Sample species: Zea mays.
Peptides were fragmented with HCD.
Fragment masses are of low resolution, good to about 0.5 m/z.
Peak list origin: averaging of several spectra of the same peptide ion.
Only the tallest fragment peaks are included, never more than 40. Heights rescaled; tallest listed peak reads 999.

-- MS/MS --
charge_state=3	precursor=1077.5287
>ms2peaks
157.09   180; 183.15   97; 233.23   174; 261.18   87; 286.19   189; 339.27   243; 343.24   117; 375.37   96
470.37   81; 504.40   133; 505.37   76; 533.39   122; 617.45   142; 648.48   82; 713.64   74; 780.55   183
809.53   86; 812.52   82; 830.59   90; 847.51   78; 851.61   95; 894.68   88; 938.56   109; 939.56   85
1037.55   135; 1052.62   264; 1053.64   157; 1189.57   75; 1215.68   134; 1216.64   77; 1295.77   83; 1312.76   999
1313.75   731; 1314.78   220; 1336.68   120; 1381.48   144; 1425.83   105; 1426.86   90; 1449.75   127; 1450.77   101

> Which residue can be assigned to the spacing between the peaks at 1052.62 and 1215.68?
Gap: 163.06 | Match: tyrosine (Y) | Residue mass: 163.06

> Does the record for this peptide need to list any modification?
No modifications to list.

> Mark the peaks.
286.19 b3; 339.27 b4-18; 375.37 y3; 470.37 b5; 504.40 y4; 617.45 y5; 648.48 b12(2+); 713.64 y12(2+); 780.55 y6; 812.52 b8; 851.61 y7 or y14(2+); 894.68 b16-18(2+); 1052.62 y9; 1215.68 y10; 1216.64 y10+i; 1295.77 b12; 1312.76 y11; 1313.75 y11+i; 1381.48 y23(2+); 1425.83 y12; 1426.86 y12+i

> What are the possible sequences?
LATAINDLMQSHFSEFLPYSNAYLEVEK - high, 99%

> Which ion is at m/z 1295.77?
What appears at m/z 1295.77 is b12, namely the first 12 residues (LATAINDLMQSH), charge 1+.

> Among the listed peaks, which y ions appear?
y3, y4, y5, y6, y9, y10, y11, y12 and y23.

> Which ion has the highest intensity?
That peak, m/z 1312.76, is y11: the last 11 residues (PYSNAYLEVEK), charge 1+.